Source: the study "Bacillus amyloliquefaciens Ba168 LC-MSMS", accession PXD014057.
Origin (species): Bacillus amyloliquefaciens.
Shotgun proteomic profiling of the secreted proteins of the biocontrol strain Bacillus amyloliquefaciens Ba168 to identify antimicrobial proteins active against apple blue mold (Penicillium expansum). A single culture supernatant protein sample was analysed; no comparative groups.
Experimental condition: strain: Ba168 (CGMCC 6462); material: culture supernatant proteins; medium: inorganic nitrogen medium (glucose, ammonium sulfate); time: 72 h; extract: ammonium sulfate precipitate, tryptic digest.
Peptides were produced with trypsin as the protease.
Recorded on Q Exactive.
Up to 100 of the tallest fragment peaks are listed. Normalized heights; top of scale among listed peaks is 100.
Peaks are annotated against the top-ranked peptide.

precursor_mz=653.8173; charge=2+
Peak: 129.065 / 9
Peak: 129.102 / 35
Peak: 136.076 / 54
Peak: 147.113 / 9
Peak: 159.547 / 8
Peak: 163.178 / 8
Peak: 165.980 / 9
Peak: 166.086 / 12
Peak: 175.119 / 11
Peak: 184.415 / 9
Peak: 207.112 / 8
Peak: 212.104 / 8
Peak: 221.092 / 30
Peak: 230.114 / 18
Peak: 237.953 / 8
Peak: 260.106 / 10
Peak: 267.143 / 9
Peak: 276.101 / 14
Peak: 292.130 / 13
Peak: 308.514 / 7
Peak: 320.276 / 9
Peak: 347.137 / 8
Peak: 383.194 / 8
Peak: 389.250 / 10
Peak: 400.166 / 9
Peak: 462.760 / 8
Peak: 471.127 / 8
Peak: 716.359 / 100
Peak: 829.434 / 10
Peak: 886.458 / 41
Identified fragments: 716.359 -> y6 | 136.076 -> Y immonium | 886.458 -> y8 | 221.092 -> b2 | 292.130 -> b3 | 175.119 -> y1 | 389.250 -> y3 | 829.434 -> y7 | 129.065 -> int(GA) | 383.194 -> int(GLPD)
Rank 1: YGAEGLPDDTIR, probability 0.99
Precursor error: -0.0 ppm
Intensity explained: 57%
Cleavages seen: 7 of 11
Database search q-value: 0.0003
Observed mass: 1305.620 Da
Order not shown by the fragments: Y1-G2, P7-D9, T10-I11